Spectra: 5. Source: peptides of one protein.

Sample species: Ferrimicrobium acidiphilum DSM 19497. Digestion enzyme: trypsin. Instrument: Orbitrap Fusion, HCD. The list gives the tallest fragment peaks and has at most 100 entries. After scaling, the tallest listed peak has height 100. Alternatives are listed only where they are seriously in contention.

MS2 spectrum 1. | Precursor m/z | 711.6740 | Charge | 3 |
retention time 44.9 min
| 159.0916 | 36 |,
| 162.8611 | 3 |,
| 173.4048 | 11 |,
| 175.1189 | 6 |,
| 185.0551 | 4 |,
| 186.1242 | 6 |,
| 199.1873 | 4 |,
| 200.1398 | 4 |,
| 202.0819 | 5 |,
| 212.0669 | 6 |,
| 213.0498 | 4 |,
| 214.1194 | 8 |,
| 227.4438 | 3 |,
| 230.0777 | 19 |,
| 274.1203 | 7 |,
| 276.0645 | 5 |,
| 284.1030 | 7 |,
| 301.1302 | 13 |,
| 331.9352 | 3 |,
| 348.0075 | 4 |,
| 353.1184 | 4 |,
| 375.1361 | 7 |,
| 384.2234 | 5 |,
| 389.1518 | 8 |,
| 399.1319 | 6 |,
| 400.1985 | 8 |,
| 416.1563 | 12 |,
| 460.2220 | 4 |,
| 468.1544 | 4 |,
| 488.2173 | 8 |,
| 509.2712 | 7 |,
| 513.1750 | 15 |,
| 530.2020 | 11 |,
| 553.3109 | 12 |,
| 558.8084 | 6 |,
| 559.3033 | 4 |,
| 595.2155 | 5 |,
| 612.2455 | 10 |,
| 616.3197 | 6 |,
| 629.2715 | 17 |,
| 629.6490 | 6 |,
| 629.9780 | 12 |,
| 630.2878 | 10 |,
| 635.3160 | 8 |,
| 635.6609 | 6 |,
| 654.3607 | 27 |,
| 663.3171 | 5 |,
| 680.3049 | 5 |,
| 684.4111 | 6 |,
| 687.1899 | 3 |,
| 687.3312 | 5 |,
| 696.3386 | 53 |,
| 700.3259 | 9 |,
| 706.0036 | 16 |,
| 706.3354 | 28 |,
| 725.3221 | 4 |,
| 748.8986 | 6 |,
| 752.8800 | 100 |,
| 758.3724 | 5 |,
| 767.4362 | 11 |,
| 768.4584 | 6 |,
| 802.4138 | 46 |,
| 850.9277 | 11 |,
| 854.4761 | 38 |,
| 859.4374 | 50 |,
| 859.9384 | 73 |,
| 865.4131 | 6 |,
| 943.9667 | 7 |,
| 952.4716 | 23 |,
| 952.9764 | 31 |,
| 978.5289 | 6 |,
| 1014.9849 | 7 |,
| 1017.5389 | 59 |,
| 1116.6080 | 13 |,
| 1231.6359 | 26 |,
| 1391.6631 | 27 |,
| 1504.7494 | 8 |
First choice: DNWNVIC(+57.02)DVYSITSYKR (0.99)
Fragment annotation:
159.0916 → imm W
175.1189 → y1
186.1242 → NV-CO internal
202.0819 → a2
212.0669 → b2-H2O
213.0498 → b2-NH3
214.1194 → NV internal
230.0777 → b2
274.1203 → IC(+57.02) internal
276.0645 → C(+57.02)D internal
301.1302 → NW internal
375.1361 → C(+57.02)DV internal
384.2234 → y6²⁺
389.1518 → IC(+57.02)D internal
399.1319 → b3-NH3
400.1985 → WNV internal
416.1563 → b3
488.2173 → VIC(+57.02)D internal
509.2712 → y8²⁺
513.1750 → b4-NH3
530.2020 → b4
553.3109 → y4
558.8084 → y9²⁺
612.2455 → b5-NH3
616.3197 → y10²⁺
629.2715 → b5
635.3160 → y15³⁺
654.3607 → y5
687.3312 → y11-H2O²⁺
696.3386 → y11²⁺
706.0036 → precursor-NH3³⁺
706.3354 → precursor-NH3³⁺ isotope
725.3221 → b6-NH3
752.8800 → y12²⁺
767.4362 → y6
802.4138 → y13²⁺
850.9277 → y14-NH3²⁺
854.4761 → y7
859.4374 → y14²⁺
859.9384 → y14²⁺ isotope
943.9667 → y15-NH3²⁺
952.4716 → y15²⁺
952.9764 → y15²⁺ isotope
1017.5389 → y8
1116.6080 → y9
1231.6359 → y10
1391.6631 → y11
1504.7494 → y12

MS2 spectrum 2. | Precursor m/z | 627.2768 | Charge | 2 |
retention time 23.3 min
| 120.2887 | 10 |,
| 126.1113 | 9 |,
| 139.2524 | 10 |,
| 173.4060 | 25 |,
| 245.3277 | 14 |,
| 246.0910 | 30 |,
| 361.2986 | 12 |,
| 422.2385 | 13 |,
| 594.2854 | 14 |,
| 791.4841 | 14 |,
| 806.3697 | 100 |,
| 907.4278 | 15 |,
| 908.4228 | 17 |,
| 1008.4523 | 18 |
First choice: MNTTPDGDFQK (0.99)
Fragment annotation:
246.0910 → b2
422.2385 → y3
594.2854 → y5
806.3697 → y7
907.4278 → y8
1008.4523 → y9

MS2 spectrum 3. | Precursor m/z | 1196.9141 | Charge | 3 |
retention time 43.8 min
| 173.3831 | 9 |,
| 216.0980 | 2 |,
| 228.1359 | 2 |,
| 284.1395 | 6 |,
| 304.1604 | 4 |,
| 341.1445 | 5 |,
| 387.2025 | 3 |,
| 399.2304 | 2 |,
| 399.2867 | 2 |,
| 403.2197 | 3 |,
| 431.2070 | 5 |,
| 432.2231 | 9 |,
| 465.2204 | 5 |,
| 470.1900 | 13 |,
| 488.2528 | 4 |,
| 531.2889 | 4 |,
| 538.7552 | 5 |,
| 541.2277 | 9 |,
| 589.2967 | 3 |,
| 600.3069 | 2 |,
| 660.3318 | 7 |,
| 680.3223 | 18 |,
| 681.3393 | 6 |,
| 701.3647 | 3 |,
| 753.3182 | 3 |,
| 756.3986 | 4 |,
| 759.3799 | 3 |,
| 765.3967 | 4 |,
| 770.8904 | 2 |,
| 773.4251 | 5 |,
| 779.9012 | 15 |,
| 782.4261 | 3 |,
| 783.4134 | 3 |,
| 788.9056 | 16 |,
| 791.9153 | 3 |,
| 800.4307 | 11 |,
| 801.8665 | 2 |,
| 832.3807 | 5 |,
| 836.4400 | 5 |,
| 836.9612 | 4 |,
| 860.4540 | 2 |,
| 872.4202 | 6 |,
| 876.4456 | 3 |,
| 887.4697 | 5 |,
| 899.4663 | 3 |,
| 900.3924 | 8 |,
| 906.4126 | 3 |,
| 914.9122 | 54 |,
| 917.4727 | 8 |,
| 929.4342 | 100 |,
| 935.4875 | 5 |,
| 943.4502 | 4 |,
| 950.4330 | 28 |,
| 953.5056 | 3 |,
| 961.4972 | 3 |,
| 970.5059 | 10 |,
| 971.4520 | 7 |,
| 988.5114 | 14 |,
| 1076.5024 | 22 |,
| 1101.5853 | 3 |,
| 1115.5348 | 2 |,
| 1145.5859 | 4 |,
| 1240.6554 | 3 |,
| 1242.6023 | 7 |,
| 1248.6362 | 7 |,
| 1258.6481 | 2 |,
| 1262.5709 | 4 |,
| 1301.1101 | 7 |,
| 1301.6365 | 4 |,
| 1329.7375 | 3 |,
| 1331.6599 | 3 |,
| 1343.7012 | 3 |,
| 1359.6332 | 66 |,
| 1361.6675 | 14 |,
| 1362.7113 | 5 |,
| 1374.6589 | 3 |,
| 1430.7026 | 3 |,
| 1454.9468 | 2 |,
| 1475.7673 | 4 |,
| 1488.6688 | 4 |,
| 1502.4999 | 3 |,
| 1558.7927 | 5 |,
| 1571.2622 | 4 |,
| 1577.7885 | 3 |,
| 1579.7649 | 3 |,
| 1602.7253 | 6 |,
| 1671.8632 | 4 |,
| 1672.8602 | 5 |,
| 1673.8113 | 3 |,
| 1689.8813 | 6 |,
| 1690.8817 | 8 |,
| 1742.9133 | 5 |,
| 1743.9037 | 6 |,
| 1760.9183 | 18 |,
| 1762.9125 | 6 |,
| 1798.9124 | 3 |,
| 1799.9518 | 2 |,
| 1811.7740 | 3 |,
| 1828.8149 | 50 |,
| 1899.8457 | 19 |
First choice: QVGFPATVSTPYINTIAPENEPWFPGDEQVER (0.99)
Fragment annotation:
216.0980 → NT internal
228.1359 → b2
284.1395 → PW internal
304.1604 → y2
341.1445 → PEN internal
431.2070 → PWF internal
432.2231 → b4
465.2204 → y8²⁺
470.1900 → PENE internal
488.2528 → PYIN internal
531.2889 → y4
538.7552 → y9²⁺
589.2967 → PYINT internal
600.3069 → b6
660.3318 → y5
680.3223 → y11²⁺
701.3647 → b7
753.3182 → PENEPW internal
782.4261 → b8-H2O
783.4134 → b8-NH3
800.4307 → b8
801.8665 → y13²⁺
832.3807 → y7
887.4697 → b9
906.4126 → y15-NH3²⁺
914.9122 → y15²⁺
929.4342 → y8
950.4330 → y16²⁺
970.5059 → b10-H2O
988.5114 → b10
1076.5024 → y9
1248.6362 → b12
1262.5709 → y10
1301.1101 → y22²⁺
1343.7012 → b13-H2O
1359.6332 → y11
1475.7673 → b14
1488.6688 → y12
1558.7927 → b15-H2O
1602.7253 → y13
1671.8632 → b16-H2O
1672.8602 → b16-NH3
1689.8813 → b16
1690.8817 → b16 isotope
1742.9133 → b17-H2O
1743.9037 → b17-NH3
1760.9183 → b17
1811.7740 → y15-NH3
1828.8149 → y15
1899.8457 → y16

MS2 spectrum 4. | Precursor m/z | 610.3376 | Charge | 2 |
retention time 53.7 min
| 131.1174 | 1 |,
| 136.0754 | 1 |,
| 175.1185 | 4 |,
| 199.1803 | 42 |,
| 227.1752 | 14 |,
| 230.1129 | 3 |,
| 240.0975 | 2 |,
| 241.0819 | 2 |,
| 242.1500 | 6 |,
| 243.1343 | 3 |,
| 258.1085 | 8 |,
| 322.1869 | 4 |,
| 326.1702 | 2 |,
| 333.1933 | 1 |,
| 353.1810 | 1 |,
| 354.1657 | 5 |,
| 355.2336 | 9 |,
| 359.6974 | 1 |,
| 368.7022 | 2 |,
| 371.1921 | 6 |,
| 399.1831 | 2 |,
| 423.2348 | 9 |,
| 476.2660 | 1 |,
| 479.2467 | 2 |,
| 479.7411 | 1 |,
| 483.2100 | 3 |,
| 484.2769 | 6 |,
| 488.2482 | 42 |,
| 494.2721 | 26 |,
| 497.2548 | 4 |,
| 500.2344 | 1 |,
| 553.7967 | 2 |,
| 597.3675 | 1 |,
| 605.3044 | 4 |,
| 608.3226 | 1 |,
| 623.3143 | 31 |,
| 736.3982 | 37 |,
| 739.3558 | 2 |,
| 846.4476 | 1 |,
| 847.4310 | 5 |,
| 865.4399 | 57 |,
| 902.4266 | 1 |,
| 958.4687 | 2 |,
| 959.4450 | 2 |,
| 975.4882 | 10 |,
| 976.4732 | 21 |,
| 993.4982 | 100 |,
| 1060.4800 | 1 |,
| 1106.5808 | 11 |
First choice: IIQELEATFR (0.99)
Fragment annotation:
175.1185 → y1
199.1803 → a2
227.1752 → b2
230.1129 → QE-CO internal
240.0975 → QE-H2O internal
242.1500 → IQ internal
243.1343 → EL internal
258.1085 → QE internal
322.1869 → y2
353.1810 → IQE-H2O internal
355.2336 → b3
359.6974 → y6-H2O²⁺
368.7022 → y6²⁺
371.1921 → IQE internal
423.2348 → y3
476.2660 → y4-H2O
484.2769 → b4
488.2482 → y8-H2O²⁺
494.2721 → y4
497.2548 → y8²⁺
500.2344 → QELE internal
553.7967 → y9²⁺
605.3044 → y5-H2O
623.3143 → y5
736.3982 → y6
847.4310 → y7-H2O
865.4399 → y7
975.4882 → y8-H2O
976.4732 → y8-NH3
993.4982 → y8
1106.5808 → y9

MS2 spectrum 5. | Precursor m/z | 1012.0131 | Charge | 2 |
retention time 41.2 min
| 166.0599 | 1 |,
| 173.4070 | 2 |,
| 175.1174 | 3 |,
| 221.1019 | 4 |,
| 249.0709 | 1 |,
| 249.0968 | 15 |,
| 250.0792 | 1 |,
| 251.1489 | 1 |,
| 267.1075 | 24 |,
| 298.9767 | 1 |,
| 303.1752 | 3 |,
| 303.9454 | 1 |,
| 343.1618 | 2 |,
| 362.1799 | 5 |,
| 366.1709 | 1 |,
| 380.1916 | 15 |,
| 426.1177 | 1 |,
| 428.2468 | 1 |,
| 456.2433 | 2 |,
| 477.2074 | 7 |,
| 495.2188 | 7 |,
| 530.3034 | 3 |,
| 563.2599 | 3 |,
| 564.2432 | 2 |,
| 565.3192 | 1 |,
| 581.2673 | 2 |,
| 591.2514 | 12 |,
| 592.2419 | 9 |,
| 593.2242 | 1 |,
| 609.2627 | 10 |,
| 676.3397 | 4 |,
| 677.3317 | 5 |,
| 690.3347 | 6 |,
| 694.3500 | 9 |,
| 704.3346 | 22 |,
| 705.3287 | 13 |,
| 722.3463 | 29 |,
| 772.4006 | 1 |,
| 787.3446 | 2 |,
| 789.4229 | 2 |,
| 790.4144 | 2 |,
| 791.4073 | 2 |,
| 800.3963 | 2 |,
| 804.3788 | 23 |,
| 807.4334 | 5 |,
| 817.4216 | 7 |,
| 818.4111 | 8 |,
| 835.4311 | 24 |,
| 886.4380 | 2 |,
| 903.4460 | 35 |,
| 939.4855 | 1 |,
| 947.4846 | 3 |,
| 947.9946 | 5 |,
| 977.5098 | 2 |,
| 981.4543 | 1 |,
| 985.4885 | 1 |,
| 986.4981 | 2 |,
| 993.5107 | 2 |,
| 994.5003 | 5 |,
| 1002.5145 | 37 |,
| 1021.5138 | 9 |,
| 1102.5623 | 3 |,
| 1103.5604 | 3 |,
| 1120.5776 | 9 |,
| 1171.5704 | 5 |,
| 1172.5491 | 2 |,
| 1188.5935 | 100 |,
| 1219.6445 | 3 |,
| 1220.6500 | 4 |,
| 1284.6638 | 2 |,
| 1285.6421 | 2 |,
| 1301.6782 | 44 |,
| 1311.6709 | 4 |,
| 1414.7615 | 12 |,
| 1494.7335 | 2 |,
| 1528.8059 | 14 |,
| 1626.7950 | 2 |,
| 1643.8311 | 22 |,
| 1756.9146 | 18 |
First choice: EHLDNLIWVVNC(+57.02)NLQR (0.99)
Fragment annotation:
175.1174 → y1
249.0968 → b2-H2O
251.1489 → HL internal
267.1075 → b2
303.1752 → y2
343.1618 → LDN internal
362.1799 → b3-H2O
380.1916 → b3
456.2433 → LDNL internal
477.2074 → b4-H2O
495.2188 → b4
530.3034 → y4
581.2673 → a5
591.2514 → b5-H2O
592.2419 → b5-NH3
609.2627 → b5
690.3347 → y5
694.3500 → a6
704.3346 → b6-H2O
722.3463 → b6
787.3446 → y6-NH3
804.3788 → y6
807.4334 → a7
817.4216 → b7-H2O
818.4111 → b7-NH3
835.4311 → b7
903.4460 → y7
947.4846 → y15²⁺
947.9946 → y15²⁺ isotope
985.4885 → y8-NH3
993.5107 → a8
1002.5145 → y8
1021.5138 → b8
1102.5623 → b9-H2O
1103.5604 → b9-NH3
1120.5776 → b9
1171.5704 → y9-NH3
1188.5935 → y9
1219.6445 → b10
1220.6500 → b10 isotope
1301.6782 → y10
1414.7615 → y11
1528.8059 → y12
1626.7950 → y13-NH3
1643.8311 → y13
1756.9146 → y14

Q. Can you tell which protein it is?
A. Pyruvate dehydrogenase E1 component (aceE, A0A0D8FY29).

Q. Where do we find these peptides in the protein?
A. QVGFPATVSTPYINTIAPENEPWFPGDEQVER (102-133), EHLDNLIWVVNCNLQR (302-317), IIQELEATFR (328-337), MNTTPDGDFQK (368-378), DNWNVICDVYSITSYKR (824-840).

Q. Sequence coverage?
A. The protein has 963 residues and they cover 86 of them (9%).